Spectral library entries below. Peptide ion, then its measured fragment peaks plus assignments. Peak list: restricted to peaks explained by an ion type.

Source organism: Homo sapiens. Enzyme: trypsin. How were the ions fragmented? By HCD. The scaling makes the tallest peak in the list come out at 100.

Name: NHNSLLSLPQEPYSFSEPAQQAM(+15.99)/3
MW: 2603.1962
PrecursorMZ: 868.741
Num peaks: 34
110.072 60 imm. H
120.081 97 imm. F
136.076 94 imm. Y
141.102 21 internal-PA-CO
166.053 100 y1
169.097 24 internal-PA
173.093 30 y2-CH4SO
200.103 23 internal-AQ
226.119 55 internal-PQ
233.127 19 internal-PY-CO
237.091 74 y2
252.110 39 b2
261.125 27 internal-PY
297.157 44 internal-PAQ
348.154 17 internal-PYS
355.162 75 internal-PQE
366.153 21 b3
425.213 28 internal-PAQQ
493.207 16 y4
538.271 18 a5
548.256 29 b5-H2O
566.271 34 b5
597.299 23 y6-CH4SO
644.274 31 y6-NH3
661.296 87 y6
662.316 71 b6-NH3
679.354 52 b6
748.374 55 b7-H2O
749.366 30 b7-NH3
766.383 40 b7
851.469 19 a8
861.455 70 b8-H2O
879.468 51 b8
1233.606 21 b11
Estimated confidence: very strong, 99%

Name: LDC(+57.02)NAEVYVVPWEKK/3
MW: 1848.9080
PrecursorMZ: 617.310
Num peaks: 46
129.102 13 y1-H2O
133.043 9 imm. C(cam)
136.076 71 imm. Y
147.112 6 y1
159.092 3 imm. W
186.088 3 internal-NA
201.087 3 internal-AE
201.123 11 a2
229.119 9 b2
235.144 9 internal-VY-CO
240.134 9 internal-EK-H2O
256.144 6 internal-PW-CO
258.146 3 internal-EK
263.139 9 internal-VY
275.081 7 internal-C(+57.02)N
275.208 14 y2
276.064 6 internal-DC(+57.02)
284.140 17 internal-PW
315.131 6 internal-NAE
316.130 4 internal-WE
344.195 16 y5++
346.119 7 internal-C(+57.02)NA
362.207 3 internal-VYV
386.241 7 y3-H2O
389.149 3 b3
390.108 5 internal-DC(+57.02)N
404.250 8 y3
413.181 24 internal-PWE
461.143 7 internal-DC(+57.02)NA
475.159 6 internal-C(+57.02)NAE
512.250 3 internal-VPWE
541.279 13 internal-PWEK
557.203 4 b5-NH3
574.233 9 b5
590.331 10 y4
669.373 5 y5-H2O
686.247 6 b6-NH3
687.383 100 y5
703.271 12 b6
785.319 6 b7-NH3
786.453 28 y6
802.341 12 b7
885.518 14 y7
948.384 4 b8-NH3
965.396 6 b8
1048.585 19 y8
Estimated confidence: very strong, 99%

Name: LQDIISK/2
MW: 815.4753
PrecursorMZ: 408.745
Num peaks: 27
129.102 58 y1-H2O
130.086 31 y1-NH3
147.113 47 y1
173.129 28 internal-IS-CO
183.113 5 internal-IS-H2O
201.123 45 internal-IS
216.134 24 y2-H2O
225.124 15 b2-NH3
229.118 29 internal-DI
234.146 100 y2
242.151 15 b2
244.092 38 internal-QD
329.222 10 y3-H2O
339.167 15 b3-H2O
342.204 16 internal-DII
343.199 10 y6-H2O++
347.229 57 y3
357.177 54 b3
429.235 5 internal-DIIS
452.251 6 b4-H2O
453.239 6 b4-NH3
460.314 23 y4
470.263 9 b4
575.340 49 y5
685.383 19 y6-H2O
686.374 63 y6-NH3
703.397 46 y6
Estimated confidence: strong, 95%